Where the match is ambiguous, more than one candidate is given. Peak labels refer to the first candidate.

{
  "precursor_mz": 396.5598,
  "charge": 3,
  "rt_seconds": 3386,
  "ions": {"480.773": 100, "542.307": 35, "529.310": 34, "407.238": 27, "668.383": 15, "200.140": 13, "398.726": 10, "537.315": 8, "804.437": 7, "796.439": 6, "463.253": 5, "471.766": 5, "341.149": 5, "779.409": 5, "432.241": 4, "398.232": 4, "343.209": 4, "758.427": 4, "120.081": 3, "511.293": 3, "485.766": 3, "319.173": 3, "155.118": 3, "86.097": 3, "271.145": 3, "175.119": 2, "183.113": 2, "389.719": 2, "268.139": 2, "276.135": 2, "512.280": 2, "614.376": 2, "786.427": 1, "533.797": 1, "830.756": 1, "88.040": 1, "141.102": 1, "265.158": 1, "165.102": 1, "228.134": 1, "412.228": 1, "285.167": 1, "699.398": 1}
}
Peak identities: 175.12 = y1 | 319.17 = y3 | 529.31 = y5 | 265.16 = y5(2+) | 343.21 = y6(2+) | 407.24 = y7(2+) | 480.77 = y8(2+) | 537.32 = y9(2+) | 228.13 = b2 | 512.28 = y5-17 | 668.38 = y6-17 | 796.44 = y7-17 | 398.23 = y7-18(2+) | 398.73 = y7-17(2+) | 471.77 = y8-18(2+) | 200.14 = a2 | 276.14 = int(FQ) | 285.17 = int(QR) | 86.10 = imm(L/I) | 120.08 = imm(F)
Top hit: NIFQRPLGSR (confident)
Mods: none; Monoisotopic mass: 1186.6571 Da; Error: +0.4 ppm; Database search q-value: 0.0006; Neutral mass: 1186.658 Da; Residues the ladder does not order: P6-L7, G8-S9

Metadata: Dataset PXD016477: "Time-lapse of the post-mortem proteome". The sample was taken from Mus musculus. Dentaries cleaned, crushed, HCl-demineralised; pellet resuspended in ammonium bicarbonate/DTT/urea, trypsin digested; nano-LC C18 120 min gradient on Q Exactive, DDA top-10, label-free spectral counting. Experimental condition: strain: CBB6F1; material: mandible (dentary); genotype: wild type; treatment: post-mortem at 21 °C; time: 24 h post-mortem. Proteolysis: trypsin. What were the spectra measured on? Q Exactive.